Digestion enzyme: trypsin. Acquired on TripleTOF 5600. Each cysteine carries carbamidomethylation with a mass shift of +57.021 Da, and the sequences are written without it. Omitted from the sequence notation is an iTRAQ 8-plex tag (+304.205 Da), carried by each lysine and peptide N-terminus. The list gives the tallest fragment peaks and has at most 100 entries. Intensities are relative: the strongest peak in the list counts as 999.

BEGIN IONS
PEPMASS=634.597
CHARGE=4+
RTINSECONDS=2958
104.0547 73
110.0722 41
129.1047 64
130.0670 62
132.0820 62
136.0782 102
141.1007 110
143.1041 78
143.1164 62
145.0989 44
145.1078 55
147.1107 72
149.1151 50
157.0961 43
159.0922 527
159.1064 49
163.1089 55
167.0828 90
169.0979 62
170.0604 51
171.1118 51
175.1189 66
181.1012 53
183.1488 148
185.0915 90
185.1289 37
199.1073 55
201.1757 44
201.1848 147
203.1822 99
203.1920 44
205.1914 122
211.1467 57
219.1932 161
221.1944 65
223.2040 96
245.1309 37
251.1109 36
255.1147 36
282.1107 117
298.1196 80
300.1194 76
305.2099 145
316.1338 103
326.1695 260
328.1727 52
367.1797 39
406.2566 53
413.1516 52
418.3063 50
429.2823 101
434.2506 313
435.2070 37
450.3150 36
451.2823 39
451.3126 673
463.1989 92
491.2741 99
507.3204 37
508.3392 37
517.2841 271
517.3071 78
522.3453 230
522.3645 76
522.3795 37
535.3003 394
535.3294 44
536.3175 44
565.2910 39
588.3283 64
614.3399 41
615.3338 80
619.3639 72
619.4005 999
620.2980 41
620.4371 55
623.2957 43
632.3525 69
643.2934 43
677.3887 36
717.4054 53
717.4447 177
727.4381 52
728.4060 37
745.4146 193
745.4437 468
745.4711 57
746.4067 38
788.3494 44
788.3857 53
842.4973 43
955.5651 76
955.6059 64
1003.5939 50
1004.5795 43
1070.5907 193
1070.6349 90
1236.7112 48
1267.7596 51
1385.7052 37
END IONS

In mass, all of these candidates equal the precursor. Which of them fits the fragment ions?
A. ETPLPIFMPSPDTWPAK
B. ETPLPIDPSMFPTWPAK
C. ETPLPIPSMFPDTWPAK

Answer B: ETPLPIDPSMFPTWPAK. Matched b and y ions stand at 9 for A, 12 for B and 9 for C.

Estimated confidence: confident
Assignments: 104.05 -> Imm-M, 157.10 -> internal PS-CO, 159.09 -> Imm-W, 171.11 -> internal TP-CO, 185.09 -> internal PS, 199.11 -> internal TP, 300.12 -> internal DPS, 305.21 -> intact tag, 326.17 -> internal PID, 406.26 -> a1, 434.25 -> b1, 451.31 -> y1, 463.20 -> internal PSMF, 517.28 -> b2-H2O, 522.36 -> y2, 535.30 -> b2, 614.34 -> b3-H2O, 619.40 -> y3, 632.35 -> b3, 727.44 -> b4-H2O, 745.44 -> b4, 842.50 -> b5, 955.57 -> b6, 1003.59 -> y6, 1070.59 -> b7, 1385.71 -> b10